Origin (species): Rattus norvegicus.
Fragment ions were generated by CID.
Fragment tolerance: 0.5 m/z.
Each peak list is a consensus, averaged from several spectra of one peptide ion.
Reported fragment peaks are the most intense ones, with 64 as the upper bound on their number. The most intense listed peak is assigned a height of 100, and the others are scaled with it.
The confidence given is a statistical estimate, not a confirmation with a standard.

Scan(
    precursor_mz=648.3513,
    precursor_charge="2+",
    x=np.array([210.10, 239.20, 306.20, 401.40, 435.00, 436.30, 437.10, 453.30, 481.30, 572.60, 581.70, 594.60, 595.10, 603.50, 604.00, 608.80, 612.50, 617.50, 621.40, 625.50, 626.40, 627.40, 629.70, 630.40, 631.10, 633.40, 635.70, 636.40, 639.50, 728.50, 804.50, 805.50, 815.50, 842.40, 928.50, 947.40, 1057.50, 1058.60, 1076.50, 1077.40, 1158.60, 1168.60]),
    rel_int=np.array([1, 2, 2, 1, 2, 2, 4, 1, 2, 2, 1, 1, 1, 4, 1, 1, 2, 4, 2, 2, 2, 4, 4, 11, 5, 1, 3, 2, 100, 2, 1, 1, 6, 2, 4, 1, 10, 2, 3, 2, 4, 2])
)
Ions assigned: 627.40 y5; 728.50 y6 +T; 815.50 y7 +S; 928.50 y8 +L; 1057.50 y9 +E; 1158.60 y10 +T; 239.20 b2 +HT; 639.50 prec-H2O++; 1058.60 y9 isotope
Best hit: HTELSTPELLR
Confidence in the match: high
Chemical formula: C56H94N16O19
Explained intensity: 64%
Protein match: Afamin (Afm, P36953)
Species: Rattus norvegicus